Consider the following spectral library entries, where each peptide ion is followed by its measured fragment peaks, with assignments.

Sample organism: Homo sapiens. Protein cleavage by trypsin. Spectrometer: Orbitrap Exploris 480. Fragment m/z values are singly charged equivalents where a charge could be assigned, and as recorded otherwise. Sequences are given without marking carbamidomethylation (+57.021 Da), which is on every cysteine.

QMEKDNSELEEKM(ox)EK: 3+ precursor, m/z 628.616
167.081[140]
184.108[86]
214.101[40]
232.111[53] = a2+
240.134[96]
242.096[38] = b2-H2O+
243.079[39] = b2-NH3+
258.145[50] = y2-H2O+
359.192[40] = y3-CH4SO+
371.138[33] = b3-H2O+
396.184[43] = y6-H2O++
399.659[31]
423.191[91] = y3+
461.731[82] = y7++
464.679[30]
487.287[33] = y4-CH4SO+
551.285[67] = y4+
595.608[36]
601.280[121]
601.611[148]
615.245[36] = b5-NH3+
616.330[52] = y5-CH4SO+
616.611[36]
616.941[91]
622.613[552] = prec-H2O+++
622.944[999] = prec-NH3+++
680.329[108] = y5+
727.361[33]
729.286[47] = b6-NH3+
745.372[96] = y6-CH4SO+
748.353[42] = y12++
791.362[37] = y6-H2O+
798.305[43]
809.370[166] = y6+
812.870[81] = y13++
816.314[44] = b7-NH3+
858.456[74] = y7-CH4SO+
922.453[101] = y7+
928.337[37]
945.362[64] = b8-NH3+
P(correct): 99%

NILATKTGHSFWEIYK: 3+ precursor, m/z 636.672
155.118[125]
157.134[71] = LA-CO internal
160.043[104]
173.129[47]
175.119[117]
183.113[151]
185.128[78] = LA internal
185.165[85]
187.145[53]
199.181[45]
200.139[999] = a2+
201.124[188]
215.139[55]
228.134[271] = b2+
229.118[86]
230.150[70] = TK internal
244.129[131]
310.176[201] = y2+
330.165[41]
341.219[63] = b3+
344.145[134]
423.262[40] = y3+
693.330[41]
698.355[39] = y11++
707.357[80]
738.382[40] = y5+
740.880[41]
748.881[85] = y12++
749.382[96] = y12++ 13C
784.398[177] = y13++
829.971[97]
831.936[45] = y14-H2O++
832.434[57] = y14-NH3++
840.940[426] = y14++
902.472[40]
972.479[55] = y7+
1000.546[87]
1166.565[54] = y9+
1258.620[42]
1267.607[69] = y10+
P(correct): 99%